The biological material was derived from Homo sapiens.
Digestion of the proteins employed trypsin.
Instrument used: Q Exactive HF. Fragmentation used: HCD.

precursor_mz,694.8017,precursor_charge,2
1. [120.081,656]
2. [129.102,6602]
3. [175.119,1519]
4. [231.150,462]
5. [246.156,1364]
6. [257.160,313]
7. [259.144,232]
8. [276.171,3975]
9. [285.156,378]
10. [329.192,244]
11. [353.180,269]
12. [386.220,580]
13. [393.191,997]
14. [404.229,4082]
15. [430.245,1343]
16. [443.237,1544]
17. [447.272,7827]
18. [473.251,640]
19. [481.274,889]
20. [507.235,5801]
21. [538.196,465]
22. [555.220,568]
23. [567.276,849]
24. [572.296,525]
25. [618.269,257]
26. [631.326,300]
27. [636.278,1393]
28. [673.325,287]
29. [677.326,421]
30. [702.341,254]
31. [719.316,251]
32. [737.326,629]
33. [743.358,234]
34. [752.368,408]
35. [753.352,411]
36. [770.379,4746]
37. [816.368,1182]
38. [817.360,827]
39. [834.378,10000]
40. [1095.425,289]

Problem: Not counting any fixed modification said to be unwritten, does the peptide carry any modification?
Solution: Yes. Modification entry: trioxidation on C4 and oxidation on M9.

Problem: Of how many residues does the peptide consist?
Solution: 11 residues.

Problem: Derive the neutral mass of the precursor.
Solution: (m/z − 1.00728) × 2 = 1387.589 Da.

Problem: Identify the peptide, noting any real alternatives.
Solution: FKQC(+47.98)PTENM(+15.99)AR [probable]

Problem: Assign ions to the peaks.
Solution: {"Imm-F": 120.08, "y1+": 175.12, "y2+": 246.16, "int(KQ)": 257.16, "b2-NH3+": 259.14, "b2+": 276.17, "y3-CH4SO+": 329.19, "b3-H2O+": 386.22, "y3+": 393.19, "b3+": 404.23, "y4-CH4SO+": 443.24, "y4+": 507.24, "b4-NH3+": 538.20, "b4+": 555.22, "y5-H2O+": 618.27, "y5+": 636.28, "y6-CH4SO+": 673.33, "y6-H2O+": 719.32, "y6+": 737.33, "y7-CH4SO+": 770.38, "y7-H2O+": 816.37, "y7+": 834.38, "y9-H2O+": 1095.43}

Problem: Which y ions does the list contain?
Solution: y1, y2, y3, y4, y5, y6 and y7.

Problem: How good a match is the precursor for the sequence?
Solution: The calculated m/z comes out at 694.8003, for an error of +2.0 ppm.

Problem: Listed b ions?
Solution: b2, b3 and b4.

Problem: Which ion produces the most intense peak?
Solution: m/z 834.378 is labelled y7+, which refers to the last 7 residues (PTENMAR), charge 1+.